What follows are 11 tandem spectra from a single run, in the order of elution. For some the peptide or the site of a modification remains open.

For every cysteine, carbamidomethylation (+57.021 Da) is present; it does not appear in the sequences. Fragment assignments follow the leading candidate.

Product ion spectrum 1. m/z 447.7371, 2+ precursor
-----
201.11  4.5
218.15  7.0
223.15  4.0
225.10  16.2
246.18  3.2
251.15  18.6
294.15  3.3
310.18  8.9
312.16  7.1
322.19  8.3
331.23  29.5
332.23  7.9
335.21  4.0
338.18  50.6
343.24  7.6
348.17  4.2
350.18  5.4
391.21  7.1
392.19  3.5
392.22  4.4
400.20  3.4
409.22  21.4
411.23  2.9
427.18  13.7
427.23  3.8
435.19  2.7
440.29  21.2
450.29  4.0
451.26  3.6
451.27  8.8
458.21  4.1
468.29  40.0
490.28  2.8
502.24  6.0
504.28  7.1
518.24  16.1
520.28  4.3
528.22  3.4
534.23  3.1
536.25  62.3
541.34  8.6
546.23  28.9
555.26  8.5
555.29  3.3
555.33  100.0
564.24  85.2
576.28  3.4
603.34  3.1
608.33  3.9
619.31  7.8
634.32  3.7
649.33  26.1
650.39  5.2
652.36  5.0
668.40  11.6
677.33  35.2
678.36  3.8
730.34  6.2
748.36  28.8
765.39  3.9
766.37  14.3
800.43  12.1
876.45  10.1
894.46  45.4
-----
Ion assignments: 218.15 (y2+), 331.23 (y3+), 468.29 (y4+), 555.33 (y5+), 668.40 (y6+), 392.22 (y7++), 427.18 (b4+), 564.24 (b5+), 677.33 (b6+), 748.36 (b7+), 451.27 (y4-NH3+), 650.39 (y6-H2O+), 546.23 (b5-H2O+), 730.34 (b7-H2O+), 312.16 (a3+), 536.25 (a5+), 649.33 (a6+), 894.46 (parent+), 225.10 (SH internal), 251.15 (HL internal), 322.19 (HLA internal), 338.18 (LSH internal), 409.22 (SHLA internal)
Suggested sequence: E(-h2o)DLSHLAK (prob. 80%); or ED(-h2o)LSHLAK (prob. 10%)
The fragments leave the site open.

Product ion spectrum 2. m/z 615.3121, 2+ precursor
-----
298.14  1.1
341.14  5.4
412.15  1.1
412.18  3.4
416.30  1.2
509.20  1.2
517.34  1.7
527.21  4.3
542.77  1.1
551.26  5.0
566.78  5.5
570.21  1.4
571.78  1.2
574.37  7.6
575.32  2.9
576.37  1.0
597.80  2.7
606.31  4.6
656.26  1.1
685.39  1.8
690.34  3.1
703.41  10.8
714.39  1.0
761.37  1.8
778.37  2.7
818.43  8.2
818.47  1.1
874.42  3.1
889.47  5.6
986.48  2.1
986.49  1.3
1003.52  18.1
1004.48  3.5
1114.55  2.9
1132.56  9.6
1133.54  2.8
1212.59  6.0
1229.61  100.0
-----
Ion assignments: 416.30 (y3+), 517.34 (y4+), 574.37 (y5+), 703.41 (y6+), 818.43 (y7+), 889.47 (y8+), 1003.52 (y9+), 1132.56 (y10+), 566.78 (y10++), 341.14 (b3+), 412.18 (b4+), 527.21 (b5+), 656.26 (b6+), 685.39 (y6-H2O+), 986.49 (y9-NH3+), 1114.55 (y10-H2O+), 509.20 (b5-H2O+), 606.31 (parent-H2O++), 1229.61 (parent+)
Suggested sequence: PENADEGTIRK (prob. 99%)
Calculated mass: 1228.6048 Da; Error: +4.0 ppm; Intensity explained: 81%; Specificity: one end was not made by the enzyme

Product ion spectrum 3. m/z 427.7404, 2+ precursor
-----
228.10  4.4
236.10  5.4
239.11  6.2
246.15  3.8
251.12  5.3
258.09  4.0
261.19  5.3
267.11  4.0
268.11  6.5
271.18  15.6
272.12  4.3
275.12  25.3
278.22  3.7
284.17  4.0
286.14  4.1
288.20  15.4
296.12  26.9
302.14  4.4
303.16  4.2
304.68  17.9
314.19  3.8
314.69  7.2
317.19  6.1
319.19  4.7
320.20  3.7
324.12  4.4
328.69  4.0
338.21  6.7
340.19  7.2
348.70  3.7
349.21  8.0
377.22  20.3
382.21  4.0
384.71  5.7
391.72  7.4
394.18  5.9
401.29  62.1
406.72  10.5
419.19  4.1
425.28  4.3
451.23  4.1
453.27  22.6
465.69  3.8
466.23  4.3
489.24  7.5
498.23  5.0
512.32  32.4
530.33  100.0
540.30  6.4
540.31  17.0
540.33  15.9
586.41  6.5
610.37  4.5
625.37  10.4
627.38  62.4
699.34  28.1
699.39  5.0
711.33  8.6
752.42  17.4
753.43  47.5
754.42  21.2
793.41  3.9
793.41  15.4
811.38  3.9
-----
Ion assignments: 288.20 (y2+), 401.29 (y3+), 530.33 (y4+), 627.38 (y5+), 314.19 (y5++), 348.70 (y6++), 753.43 (y7+), 377.22 (y7++), 228.10 (b3+), 271.18 (y2-NH3+), 512.32 (y4-H2O+), 340.19 (y6-NH3++), 296.12 (S(-h2o)PE internal), 453.27 (PELL internal)
Suggested sequence: TGS(-h2o)PELLR (prob. 85%)
Calculated mass: 853.4658 Da; Error: +0.6 ppm; Intensity explained: 52%

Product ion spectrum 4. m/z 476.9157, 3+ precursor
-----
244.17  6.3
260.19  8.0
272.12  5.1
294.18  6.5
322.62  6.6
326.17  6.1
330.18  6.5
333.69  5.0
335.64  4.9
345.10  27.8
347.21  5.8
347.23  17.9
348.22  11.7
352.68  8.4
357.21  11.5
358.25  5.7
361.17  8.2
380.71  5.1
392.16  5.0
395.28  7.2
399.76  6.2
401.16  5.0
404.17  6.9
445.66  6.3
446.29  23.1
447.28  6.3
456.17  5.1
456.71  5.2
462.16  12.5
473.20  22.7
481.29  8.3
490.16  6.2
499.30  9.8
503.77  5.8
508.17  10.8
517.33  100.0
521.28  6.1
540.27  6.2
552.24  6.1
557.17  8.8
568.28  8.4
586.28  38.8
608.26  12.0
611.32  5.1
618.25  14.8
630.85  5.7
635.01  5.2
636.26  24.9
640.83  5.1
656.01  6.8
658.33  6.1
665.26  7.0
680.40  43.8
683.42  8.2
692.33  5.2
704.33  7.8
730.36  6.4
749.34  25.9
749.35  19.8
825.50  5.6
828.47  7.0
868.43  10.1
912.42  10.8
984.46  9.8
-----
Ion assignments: 260.19 (y2+), 347.23 (y3+), 446.29 (y4+), 517.33 (y5+), 680.40 (y6+), 658.33 (y12++), 357.21 (b3+), 586.28 (b6+), 749.35 (b7+), 912.42 (b8+), 456.71 (b8++), 568.28 (b6-H2O+), 345.10 (N(deam)GGD internal)
Suggested sequence: LKN(deam)GGDYYAVSLK (prob. 98%)
Calculated mass: 1427.7296 Da; Error: -3.1 ppm; Intensity explained: 44%

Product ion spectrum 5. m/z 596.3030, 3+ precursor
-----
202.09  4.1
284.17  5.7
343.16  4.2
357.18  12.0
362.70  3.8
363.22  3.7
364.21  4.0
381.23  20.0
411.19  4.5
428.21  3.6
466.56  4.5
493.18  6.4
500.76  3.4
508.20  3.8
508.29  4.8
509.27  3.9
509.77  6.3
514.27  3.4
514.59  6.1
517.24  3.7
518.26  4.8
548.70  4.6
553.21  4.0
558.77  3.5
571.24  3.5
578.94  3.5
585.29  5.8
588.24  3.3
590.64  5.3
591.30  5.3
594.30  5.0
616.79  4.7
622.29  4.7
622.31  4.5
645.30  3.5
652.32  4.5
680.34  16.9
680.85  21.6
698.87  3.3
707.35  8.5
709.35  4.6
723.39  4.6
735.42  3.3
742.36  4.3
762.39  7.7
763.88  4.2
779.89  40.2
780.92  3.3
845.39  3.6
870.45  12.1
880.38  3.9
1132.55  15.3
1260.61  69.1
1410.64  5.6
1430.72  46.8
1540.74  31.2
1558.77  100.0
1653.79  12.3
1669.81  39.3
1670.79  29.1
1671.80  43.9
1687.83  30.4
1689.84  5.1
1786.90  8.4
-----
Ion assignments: 284.17 (y2+), 381.23 (y3+), 723.39 (y6+), 870.45 (y7+), 509.27 (y8++), 1132.55 (y9+), 1260.61 (y10+), 680.34 (y11++), 1430.72 (y12+), 1558.77 (y13+), 779.89 (y13++), 1687.83 (y14+), 357.18 (b3+), 428.21 (b4+), 363.22 (y3-H2O+), 500.76 (y8-NH3++), 622.29 (y10-NH3++), 707.35 (y12-NH3++), 1540.74 (y13-H2O+), 1669.81 (y14-H2O+), 1670.79 (y14-NH3+), 411.19 (b4-NH3+), 590.64 (parent-NH3+++), 1786.90 (parent+), 343.16 (VQD internal), 1671.80 (y14-NH3+ 13C)
Suggested sequence: VQ(deam)QAVQDFFGREPHK (prob. 98%)
Calculated mass: 1785.8798 Da; Error: +4.1 ppm; Intensity explained: 74%

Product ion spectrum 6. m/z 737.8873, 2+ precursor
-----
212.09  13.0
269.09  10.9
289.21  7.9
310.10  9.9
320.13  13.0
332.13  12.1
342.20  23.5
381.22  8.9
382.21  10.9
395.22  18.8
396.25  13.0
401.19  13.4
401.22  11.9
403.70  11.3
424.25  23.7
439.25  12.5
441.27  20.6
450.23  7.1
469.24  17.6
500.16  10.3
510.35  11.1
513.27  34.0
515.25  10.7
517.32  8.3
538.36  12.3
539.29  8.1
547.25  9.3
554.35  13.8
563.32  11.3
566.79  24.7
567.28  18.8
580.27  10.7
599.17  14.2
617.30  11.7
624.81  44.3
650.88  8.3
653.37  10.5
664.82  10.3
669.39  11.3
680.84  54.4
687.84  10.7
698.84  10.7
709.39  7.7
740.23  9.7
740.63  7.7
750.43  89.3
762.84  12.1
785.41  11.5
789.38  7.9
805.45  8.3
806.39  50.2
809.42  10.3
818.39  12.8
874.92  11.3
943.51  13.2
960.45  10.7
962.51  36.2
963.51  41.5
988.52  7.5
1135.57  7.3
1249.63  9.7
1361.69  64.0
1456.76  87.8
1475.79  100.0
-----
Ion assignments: 806.39 (y7+), 403.70 (y7++), 567.28 (y10++), 624.81 (y11++), 1361.69 (y12+), 342.20 (b3+), 441.27 (b4+), 554.35 (b5+), 669.39 (b6+), 789.38 (y7-NH3+)
Suggested sequence: LIDVLN(deam)PHNEPGR (prob. 98%)
Calculated mass: 1473.7576 Da; Error: +1.7 ppm; Intensity explained: 21%

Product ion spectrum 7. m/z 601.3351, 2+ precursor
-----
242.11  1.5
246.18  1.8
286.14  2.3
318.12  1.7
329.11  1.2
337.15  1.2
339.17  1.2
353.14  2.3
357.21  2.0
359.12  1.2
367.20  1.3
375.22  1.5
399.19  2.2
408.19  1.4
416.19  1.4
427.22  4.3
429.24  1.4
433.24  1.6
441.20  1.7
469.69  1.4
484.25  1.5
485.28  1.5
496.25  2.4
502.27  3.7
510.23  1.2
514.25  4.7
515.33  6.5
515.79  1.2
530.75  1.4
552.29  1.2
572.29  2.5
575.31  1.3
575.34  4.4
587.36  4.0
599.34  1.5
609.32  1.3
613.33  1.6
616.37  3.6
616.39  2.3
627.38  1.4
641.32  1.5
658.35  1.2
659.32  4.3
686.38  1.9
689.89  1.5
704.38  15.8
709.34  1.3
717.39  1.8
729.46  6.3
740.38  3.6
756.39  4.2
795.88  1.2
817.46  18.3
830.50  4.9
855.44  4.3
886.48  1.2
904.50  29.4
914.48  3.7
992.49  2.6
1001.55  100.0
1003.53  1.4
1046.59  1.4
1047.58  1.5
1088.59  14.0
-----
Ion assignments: 246.18 (y2+), 375.22 (y3+), 575.34 (y5+), 704.38 (y6+), 817.46 (y7+), 904.50 (y8+), 1001.55 (y9+), 1088.59 (y10+), 357.21 (y3-H2O+), 686.38 (y6-H2O+), 886.48 (y8-H2O+), 367.20 (b4-H2O+), 609.32 (b6-H2O+), 427.22 (PSIE internal), 514.25 (PSIES internal)
Suggested sequence: LSPSIESIEVK (prob. 99%)
Calculated mass: 1200.6602 Da; Error: -3.8 ppm; Intensity explained: 65%; Specificity: one end was not made by the enzyme

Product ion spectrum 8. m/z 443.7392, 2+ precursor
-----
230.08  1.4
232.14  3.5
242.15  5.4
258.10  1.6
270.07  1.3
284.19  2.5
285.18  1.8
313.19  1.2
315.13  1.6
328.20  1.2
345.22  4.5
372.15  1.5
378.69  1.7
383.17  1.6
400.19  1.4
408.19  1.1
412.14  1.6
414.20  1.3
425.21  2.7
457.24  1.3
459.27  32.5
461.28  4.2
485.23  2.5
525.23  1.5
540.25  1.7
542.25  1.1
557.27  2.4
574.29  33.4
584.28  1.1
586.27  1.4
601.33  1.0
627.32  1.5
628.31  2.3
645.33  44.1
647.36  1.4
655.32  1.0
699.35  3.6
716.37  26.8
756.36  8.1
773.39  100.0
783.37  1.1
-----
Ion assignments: 232.14 (y2+), 345.22 (y3+), 459.27 (y4+), 574.29 (y5+), 645.33 (y6+), 716.37 (y7+), 773.39 (y8+), 242.15 (b3+), 313.19 (b4+), 542.25 (b6+), 328.20 (y3-NH3+), 557.27 (y5-NH3+), 627.32 (y6-H2O+), 628.31 (y6-NH3+), 756.36 (y8-NH3+), 378.69 (y8-NH3++), 525.23 (b6-NH3+), 230.08 (DN internal), 372.15 (AADN internal), 414.20 (ADNL internal)
Suggested sequence: LGAADNLGR (prob. 99%)
Calculated mass: 885.4668 Da; Error: -3.4 ppm; Intensity explained: 88%; Specificity: one end was not made by the enzyme

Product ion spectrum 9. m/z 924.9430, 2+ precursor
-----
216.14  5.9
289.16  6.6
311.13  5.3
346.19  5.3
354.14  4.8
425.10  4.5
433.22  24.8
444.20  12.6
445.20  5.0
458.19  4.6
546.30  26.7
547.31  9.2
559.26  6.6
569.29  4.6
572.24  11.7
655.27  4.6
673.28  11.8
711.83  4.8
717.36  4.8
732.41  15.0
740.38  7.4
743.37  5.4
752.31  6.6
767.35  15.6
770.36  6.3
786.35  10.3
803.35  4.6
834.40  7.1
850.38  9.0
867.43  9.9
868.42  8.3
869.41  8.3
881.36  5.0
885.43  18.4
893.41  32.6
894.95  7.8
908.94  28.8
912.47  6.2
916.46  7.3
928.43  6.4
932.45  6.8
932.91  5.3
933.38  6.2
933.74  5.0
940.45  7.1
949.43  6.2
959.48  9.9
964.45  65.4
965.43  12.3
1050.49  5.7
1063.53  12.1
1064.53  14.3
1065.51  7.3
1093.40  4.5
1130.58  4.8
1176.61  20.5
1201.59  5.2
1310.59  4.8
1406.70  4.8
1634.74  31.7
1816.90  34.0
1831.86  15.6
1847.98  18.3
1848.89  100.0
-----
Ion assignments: no ion series assigned
Suggested sequence: no peptide assigned

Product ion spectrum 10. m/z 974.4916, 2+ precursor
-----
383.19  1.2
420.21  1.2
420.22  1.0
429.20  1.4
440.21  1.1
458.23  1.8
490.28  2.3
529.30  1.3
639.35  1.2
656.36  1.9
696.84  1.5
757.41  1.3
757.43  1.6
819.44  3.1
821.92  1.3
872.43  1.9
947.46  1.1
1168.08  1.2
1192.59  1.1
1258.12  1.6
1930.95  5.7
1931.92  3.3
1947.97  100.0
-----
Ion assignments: 490.28 (y4+), 819.44 (y7+), 458.23 (b4+), 656.36 (b6+), 757.41 (b7+), 872.43 (b8+), 821.92 (b15++), 440.21 (b4-H2O+), 1947.97 (parent+)
Suggested sequence: KN(deam)DVVVTDQELTDAIMR (prob. 80%)

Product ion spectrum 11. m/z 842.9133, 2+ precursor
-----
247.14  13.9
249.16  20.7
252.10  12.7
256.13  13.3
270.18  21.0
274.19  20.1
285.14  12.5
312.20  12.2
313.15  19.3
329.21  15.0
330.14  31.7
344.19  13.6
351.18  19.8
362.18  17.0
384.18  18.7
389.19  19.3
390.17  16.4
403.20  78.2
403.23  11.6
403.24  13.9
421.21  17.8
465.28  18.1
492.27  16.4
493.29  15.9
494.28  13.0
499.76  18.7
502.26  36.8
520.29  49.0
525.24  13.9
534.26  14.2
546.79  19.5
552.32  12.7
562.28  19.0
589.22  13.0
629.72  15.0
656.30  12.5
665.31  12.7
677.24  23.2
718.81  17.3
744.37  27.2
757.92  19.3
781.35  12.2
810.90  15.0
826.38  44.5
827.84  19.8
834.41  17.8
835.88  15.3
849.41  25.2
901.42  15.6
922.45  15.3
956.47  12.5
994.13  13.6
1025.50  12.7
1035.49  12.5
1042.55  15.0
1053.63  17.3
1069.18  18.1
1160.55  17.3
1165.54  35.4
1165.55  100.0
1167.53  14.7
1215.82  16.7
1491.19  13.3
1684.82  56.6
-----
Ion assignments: 274.19 (y2+), 403.23 (y3+), 534.26 (y4+), 826.38 (y6+), 1165.55 (y9+), 270.18 (b3+), 520.29 (b5+), 922.45 (y7-NH3+), 656.30 (y10-NH3++), 502.26 (b5-H2O+), 834.41 (parent-NH3++), 1684.82 (parent+)
Suggested sequence: LGVSYPEIYEMQ(deam)VR (prob. 70%)

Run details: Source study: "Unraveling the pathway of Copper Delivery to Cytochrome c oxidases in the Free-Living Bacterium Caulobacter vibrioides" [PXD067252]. The sample under study is from Caulobacter vibrioides NA1000. The study examines how Caulobacter vibrioides delivers copper to its aa3-type and cbb3-type cytochrome c oxidases, including the roles of the FixI ATPase, the PccA chaperone, CtaG and the outer membrane receptor TccA. Label-free proteomics compared whole-cell proteomes of wild type and Cu-trafficking or oxidase mutants, and of cells grown aerobically or microaerobically in PYE medium. Proteolysis was carried out with trypsin. The measurements were made on timsTOF Pro.